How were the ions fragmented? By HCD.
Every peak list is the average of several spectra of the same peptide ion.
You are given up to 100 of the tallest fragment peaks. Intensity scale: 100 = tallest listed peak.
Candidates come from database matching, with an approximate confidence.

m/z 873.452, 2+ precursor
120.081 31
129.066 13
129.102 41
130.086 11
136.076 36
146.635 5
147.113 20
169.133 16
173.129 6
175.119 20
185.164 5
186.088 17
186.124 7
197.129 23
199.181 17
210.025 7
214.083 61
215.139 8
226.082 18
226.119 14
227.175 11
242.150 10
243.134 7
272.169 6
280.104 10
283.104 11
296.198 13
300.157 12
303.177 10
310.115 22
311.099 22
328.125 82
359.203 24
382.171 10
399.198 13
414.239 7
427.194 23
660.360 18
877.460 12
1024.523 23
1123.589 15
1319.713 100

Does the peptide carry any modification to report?
Yep: formylation on the N-terminus.

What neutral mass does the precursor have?
Multiplying (m/z − 1.00728) by 2 gives a neutral mass of 1744.889 Da.

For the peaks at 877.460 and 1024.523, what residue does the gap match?
The residue matching the gap of 147.063 is phenylalanine (F), residue mass 147.068.

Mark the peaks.
175.119 = y1, 359.203 = y3, 877.460 = y7, 1024.523 = y8, 1123.589 = y9, 1319.713 = y11, 660.360 = y11 2+, 214.083 = b2, 328.125 = b3, 427.194 = b4, 310.115 = b3-H2O, 311.099 = b3-NH3, 186.088 = a2, 399.198 = a4, 169.133 = internal-VP-CO, 197.129 = internal-VP, 296.198 = internal-VPV, 120.081 = Imm-F

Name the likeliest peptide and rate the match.
[Formyl]-GQNVPVVFFNKEPSR
Assignment confidence: 99%

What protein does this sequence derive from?
D-galactose/methyl-galactoside binding periplasmic protein MglB (mglB, P0AEE5), residues 105 to 119.

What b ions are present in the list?
b2, b3 and b4.